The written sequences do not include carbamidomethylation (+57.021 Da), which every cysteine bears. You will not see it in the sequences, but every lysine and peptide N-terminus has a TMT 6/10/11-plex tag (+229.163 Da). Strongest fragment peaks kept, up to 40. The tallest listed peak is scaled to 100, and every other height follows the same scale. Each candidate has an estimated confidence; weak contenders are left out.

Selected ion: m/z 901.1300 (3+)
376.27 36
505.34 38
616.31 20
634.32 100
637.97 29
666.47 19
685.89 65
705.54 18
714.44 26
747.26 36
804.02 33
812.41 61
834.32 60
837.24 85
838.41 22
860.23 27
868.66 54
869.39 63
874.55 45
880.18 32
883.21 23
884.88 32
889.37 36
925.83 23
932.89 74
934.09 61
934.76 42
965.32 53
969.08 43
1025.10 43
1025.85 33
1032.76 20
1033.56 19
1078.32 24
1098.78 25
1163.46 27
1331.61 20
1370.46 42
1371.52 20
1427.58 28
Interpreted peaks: y1 376.27, y2 505.34, y3 634.32, y4 747.26, y5 834.32, y6 965.32, y7 1078.32, y9 2+ 637.97, y10 1331.61, y10 2+ 666.47, y15 2+ 884.88, y16 2+ 932.89, b5 837.24, b11 1370.46, b11 2+ 685.89, b12 1427.58, b12 2+ 714.44, b14 2+ 812.41, b15 2+ 869.39, b16 2+ 934.76, b19 2+ 1098.78, y3-H2O 616.31, b12-H2O 2+ 705.54, b17-H2O 2+ 969.08, b15-H2O 2+ or b15-NH3 2+ 860.23, b16-H2O 2+ or b16-NH3 2+ 925.83, b20 2+ or y20-H2O 2+ 1163.46, b5 isotope 838.41, b11 isotope 1371.52
Best hit: QMNM(+15.99)SPPPGNAGPVIMSIEEK
Est. probability: 65%
Close rivals: QM(+15.99)NMSPPPGNAGPVIMSIEEK (30%)

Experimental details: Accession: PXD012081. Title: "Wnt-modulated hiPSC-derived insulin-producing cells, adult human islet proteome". The sample is from Homo sapiens. Conditions of this sample: run type: fraction series; material: hiPSC-derived pancreatic endocrine cells and adult pancreatic islets (mixed in TMT pool); extract: basic pH reversed-phase peptide fraction. The peptides result from digestion with trypsin. Mass spectrometer Orbitrap Fusion, fragmentation CID. Expect fragment mass errors of up to 0.5 m/z.